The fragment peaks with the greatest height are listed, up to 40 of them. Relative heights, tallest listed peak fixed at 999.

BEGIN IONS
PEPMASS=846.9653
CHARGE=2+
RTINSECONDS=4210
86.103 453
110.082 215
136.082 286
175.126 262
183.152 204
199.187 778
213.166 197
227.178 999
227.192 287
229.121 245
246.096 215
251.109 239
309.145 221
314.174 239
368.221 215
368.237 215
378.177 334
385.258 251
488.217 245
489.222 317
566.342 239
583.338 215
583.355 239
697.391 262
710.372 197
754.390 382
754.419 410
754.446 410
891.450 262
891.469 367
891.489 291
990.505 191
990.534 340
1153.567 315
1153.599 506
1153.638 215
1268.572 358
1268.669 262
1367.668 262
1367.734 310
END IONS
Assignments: 175.126 (y1 +R), 385.258 (y3 +PI), 583.355 (y5 +PT), 697.391 (y6 +N), 754.419 (y7 +G), 891.489 (y8 +H), 990.534 (y9 +V), 1153.599 (y10 +Y), 1268.669 (y11 +D), 1367.734 (y12 +V), 227.178 (b2 +LL), 368.237 (y3-NH3), 566.342 (y5-NH3), 199.187 (a2), 314.174 (int. VVD)
Peptide candidates:
1. LLVVDYVHGNPTPIR	99%
Mods: none
Elemental formula: C78H125N21O21
Calculated monoisotopic mass: 1691.9359 Da
Share of listed intensity explained: 45%
Bonds covered: 11 of 14
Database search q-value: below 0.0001
Protein: Plasminogen-binding protein PgbB (pgbB, O25534)
Protein positions: 219-233
Protein's organism: Helicobacter pylori
Observed mass: 1691.916 Da
Order not fixed by the main ion series: P11-T12, P13-I14

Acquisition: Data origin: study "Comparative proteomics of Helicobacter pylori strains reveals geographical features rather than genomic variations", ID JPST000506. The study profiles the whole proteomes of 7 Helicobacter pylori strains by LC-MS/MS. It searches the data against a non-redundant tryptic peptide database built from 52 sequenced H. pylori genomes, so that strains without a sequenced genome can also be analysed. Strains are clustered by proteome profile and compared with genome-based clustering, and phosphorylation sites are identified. Recorded for this sample: organism: Helicobacter pylori. Cleavage enzyme: trypsin.